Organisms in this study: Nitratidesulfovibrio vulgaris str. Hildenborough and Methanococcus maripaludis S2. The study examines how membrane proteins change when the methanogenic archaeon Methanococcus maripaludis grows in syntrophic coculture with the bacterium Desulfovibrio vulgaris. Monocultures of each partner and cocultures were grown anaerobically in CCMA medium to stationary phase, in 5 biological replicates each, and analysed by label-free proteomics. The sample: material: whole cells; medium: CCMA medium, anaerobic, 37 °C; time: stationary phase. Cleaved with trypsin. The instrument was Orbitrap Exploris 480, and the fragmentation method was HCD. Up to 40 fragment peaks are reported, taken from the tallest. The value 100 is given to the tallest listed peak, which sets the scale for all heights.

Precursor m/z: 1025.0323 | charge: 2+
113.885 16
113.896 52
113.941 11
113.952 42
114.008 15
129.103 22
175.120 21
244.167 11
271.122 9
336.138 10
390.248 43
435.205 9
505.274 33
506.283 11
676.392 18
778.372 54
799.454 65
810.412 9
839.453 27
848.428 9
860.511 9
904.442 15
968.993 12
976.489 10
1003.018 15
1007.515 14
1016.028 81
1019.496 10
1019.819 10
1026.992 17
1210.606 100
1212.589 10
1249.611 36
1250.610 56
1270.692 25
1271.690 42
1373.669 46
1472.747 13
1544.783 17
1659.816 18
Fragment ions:
| m/z | ion |
|---|---|
| 175.120 | y1 |
| 848.428 | y7 |
| 976.489 | y8 |
| 1210.606 | y10 |
| 1373.669 | y11 |
| 1472.747 | y12 |
| 810.412 | y13++ |
| 904.442 | y15++ |
| 676.392 | b6 |
| 839.453 | b7 |
| 1016.028 | p-H2O++ |
| 336.138 | int GMF |
| 435.205 | int GMFV |
Interpretation: IKGMFVYPHQVEQVMSR
Assignment confidence: near certain
Modifications: none
Elemental formula: C92H145N25O24S2
Monoisotopic mass: 2048.0336 Da
Mass error: +8.0 ppm
Share of listed intensity explained: 35%
Bond coverage: 8 of 16
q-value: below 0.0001
Precursor neutral mass: 2048.050 Da
Order not shown by the fragments: I1-K2, G3-M4, P8-H9, V11-S16